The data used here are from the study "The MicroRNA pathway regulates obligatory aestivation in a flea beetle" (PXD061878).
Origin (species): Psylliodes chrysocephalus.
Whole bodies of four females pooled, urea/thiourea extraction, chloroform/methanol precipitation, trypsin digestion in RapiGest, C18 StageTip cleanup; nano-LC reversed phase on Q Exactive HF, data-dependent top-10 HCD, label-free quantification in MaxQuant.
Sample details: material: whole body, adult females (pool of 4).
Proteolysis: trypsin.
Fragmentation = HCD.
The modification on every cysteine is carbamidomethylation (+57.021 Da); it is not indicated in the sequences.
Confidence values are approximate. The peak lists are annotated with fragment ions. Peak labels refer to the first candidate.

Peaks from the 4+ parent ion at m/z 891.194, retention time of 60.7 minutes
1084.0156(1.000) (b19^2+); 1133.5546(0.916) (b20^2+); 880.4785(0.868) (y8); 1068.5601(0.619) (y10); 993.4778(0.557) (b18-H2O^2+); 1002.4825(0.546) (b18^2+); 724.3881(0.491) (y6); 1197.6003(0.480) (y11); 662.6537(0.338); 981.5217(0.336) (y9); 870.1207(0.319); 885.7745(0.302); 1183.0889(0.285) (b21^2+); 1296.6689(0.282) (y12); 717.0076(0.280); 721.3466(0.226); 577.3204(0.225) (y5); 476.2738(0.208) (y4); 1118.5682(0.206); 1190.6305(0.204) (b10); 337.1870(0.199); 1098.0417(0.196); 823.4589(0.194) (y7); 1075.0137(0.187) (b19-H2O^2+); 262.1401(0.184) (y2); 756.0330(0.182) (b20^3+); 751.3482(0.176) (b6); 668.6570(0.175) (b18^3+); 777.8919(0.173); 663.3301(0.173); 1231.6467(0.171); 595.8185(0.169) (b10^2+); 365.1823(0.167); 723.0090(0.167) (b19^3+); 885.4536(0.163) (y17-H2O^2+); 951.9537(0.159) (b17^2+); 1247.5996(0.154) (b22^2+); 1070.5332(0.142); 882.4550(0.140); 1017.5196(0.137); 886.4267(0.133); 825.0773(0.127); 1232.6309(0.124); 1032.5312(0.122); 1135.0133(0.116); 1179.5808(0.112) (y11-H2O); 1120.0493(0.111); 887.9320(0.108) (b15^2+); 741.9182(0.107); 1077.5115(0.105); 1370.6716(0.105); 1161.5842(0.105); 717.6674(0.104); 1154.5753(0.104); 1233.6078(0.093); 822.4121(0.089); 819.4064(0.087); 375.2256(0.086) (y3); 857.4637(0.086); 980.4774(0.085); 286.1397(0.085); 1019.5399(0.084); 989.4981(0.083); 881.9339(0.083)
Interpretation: VHNERDPTKIPWGEDGATYVVESTGVFTTIDK - confident
Formula: C158H241N41O53; Calculated mass: 3560.7423 Da; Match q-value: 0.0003; Protein: Glyceraldehyde-3-phosphate dehydrogenase (PSYICH_LOCUS6819, A0A9P0CQT7); Protein's organism: Psylliodes chrysocephalus; Precursor neutral mass: 3560.747 Da